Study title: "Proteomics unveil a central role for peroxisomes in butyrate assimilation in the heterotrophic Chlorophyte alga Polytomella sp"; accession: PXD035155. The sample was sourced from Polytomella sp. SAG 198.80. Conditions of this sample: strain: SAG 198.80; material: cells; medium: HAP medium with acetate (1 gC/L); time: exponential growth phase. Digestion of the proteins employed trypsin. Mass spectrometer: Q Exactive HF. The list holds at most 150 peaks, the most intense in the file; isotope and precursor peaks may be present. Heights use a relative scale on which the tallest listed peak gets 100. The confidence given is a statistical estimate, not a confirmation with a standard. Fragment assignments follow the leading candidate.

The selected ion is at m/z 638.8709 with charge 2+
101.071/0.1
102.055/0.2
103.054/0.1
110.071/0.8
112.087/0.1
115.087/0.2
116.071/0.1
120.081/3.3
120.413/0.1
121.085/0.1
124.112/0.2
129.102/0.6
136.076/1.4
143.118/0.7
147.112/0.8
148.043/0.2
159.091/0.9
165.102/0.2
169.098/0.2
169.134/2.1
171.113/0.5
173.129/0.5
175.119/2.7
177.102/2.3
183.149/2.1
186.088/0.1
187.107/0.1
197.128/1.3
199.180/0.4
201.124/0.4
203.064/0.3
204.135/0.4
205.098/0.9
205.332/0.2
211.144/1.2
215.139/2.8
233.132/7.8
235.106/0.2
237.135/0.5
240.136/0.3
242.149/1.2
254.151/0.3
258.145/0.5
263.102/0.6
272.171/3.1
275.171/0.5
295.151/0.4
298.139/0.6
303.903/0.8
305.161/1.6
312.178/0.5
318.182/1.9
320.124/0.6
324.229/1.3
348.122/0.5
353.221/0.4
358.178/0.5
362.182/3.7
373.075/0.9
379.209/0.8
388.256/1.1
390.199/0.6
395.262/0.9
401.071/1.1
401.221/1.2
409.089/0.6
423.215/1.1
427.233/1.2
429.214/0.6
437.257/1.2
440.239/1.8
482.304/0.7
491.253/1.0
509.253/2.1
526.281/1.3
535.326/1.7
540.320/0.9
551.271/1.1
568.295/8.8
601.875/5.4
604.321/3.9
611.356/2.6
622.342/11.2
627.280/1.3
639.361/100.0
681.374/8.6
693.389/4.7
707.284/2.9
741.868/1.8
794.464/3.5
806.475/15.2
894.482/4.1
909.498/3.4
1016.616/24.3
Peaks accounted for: {"101.071": "imm(Q)", "120.081": "imm(F)", "121.085": "imm(F) iso1", "129.102": "y1-18", "147.112": "y1", "197.128": "b2-64", "233.132": "a2", "258.145": "y2-17", "275.171": "y2", "324.229": "int. LPI", "358.178": "b3", "388.256": "y3", "395.262": "int. PILA", "535.326": "y4", "693.389": "y6", "806.475": "y7", "1016.616": "y9"}
Best match: M[+15.9949]LPILASFLQK, probability 0.99
Precursor mass error: +0.9 ppm | Bond coverage: 8 of 10 | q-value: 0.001 | Measured neutral mass: 1275.727 Da